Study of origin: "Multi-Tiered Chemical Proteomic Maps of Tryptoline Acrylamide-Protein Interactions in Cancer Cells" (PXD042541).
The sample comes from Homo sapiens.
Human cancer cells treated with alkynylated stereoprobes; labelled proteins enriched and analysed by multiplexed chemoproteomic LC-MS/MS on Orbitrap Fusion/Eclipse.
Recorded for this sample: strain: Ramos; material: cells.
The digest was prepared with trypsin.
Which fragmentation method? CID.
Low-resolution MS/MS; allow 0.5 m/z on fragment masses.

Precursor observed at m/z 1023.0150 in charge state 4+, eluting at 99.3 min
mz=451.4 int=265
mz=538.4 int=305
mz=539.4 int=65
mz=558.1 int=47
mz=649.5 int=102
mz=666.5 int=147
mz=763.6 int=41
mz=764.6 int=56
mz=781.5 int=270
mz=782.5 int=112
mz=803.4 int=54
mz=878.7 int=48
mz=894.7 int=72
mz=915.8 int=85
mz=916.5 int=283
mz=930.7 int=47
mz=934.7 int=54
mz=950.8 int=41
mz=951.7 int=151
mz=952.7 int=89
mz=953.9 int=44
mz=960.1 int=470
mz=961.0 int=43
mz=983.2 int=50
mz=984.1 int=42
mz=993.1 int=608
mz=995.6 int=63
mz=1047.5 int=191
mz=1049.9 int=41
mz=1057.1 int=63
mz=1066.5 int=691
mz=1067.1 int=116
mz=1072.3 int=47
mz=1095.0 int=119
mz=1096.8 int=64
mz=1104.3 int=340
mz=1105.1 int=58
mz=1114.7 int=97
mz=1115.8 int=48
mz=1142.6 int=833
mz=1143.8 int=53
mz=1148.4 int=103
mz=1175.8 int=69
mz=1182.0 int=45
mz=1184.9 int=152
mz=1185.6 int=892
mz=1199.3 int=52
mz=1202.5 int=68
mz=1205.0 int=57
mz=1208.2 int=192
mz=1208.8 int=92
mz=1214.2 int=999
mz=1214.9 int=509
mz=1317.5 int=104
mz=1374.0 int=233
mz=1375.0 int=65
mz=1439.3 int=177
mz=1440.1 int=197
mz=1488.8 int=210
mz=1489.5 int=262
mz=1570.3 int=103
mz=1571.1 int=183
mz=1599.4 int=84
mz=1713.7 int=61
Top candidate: YGPQYGHPPPPPPPPEYGPHADSPVLMVYGLDQSK(+304.21) [good, 90%]
Modifications: a TMTpro tag on K35
Chemical formula: C184[13C]7H275N43[15N]2O53S
Monoisotopic mass: 4088.0103 Da
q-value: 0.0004
Protein's organism: Homo sapiens
Residues whose order the peaks leave open: Y1-H7, P8-V28
Labelled peaks:
y2: 538.4
y4: 781.5
y1: 451.4
y25-H2O 2+: 1489.5
b33 3+: 1184.9
y6: 951.7
y3: 666.5
y4 iso1: 782.5
y3-NH3 or b6-NH3: 649.5
y7: 1114.7
y6 iso1: 952.7
y5: 894.7
y2 iso1: 539.4
y4-NH3: 764.6
b7: 803.4
y7 iso1: 1115.8
y17-H2O 2+: 1072.3
y7 2+: 558.1
y4-H2O: 763.6